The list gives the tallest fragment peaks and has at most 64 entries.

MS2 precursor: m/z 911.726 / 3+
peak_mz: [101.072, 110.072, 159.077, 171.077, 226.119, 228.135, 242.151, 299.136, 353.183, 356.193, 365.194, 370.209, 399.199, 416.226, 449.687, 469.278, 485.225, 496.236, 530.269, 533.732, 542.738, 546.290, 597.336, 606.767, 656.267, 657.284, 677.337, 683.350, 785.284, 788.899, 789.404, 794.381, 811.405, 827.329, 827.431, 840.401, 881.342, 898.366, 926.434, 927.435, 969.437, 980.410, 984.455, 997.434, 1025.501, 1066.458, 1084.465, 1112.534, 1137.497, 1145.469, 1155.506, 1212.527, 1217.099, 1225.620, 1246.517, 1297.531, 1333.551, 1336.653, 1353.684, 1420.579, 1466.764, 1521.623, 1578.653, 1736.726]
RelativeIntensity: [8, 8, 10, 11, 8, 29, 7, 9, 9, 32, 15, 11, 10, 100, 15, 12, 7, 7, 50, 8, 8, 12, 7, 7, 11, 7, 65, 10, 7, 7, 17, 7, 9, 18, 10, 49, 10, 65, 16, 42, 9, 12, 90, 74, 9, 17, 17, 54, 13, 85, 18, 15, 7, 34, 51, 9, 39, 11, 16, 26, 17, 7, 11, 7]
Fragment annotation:
416.226	y4
530.269	y5
677.337	y6
840.401	y7
927.435	y8
984.455	y9
228.135	b2
365.194	b3
496.236	b4
656.267	b5
827.329	b7
898.366	b8
449.687	b8^2
997.434	b9
1084.465	b10
542.738	b10^2
1155.506	b11
1212.527	b12
606.767	b12^2
657.284	b13^2
399.199	y4-NH3
881.342	b8-NH3
980.410	b9-NH3
1066.458	b10-H2O
533.732	b10-H2O^2
1137.497	b11-H2O
969.437	a9
159.077	internal SA
110.072	imm H
Best hit: INHMC[Carbamidomethyl]GNAVSAGTSSTC[Carbamidomethyl]GSYFNPGSR selected as M+1
Confidence: 0.90
Mods: carbamidomethylation on C5 and carbamidomethylation on C17 | Molecular formula: C110H170N36O40S3 | Residues the ladder does not order: I1-N2, G6-N7, S14-C17, P23-R26

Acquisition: The analysed material came from Homo sapiens. Conditions of this sample: material: stimulated saliva; extract: LysC and trypsin digest; method: nano-LC C18 reversed phase, Q Exactive HF, top12 DDA HCD. Fragmentation type: HCD.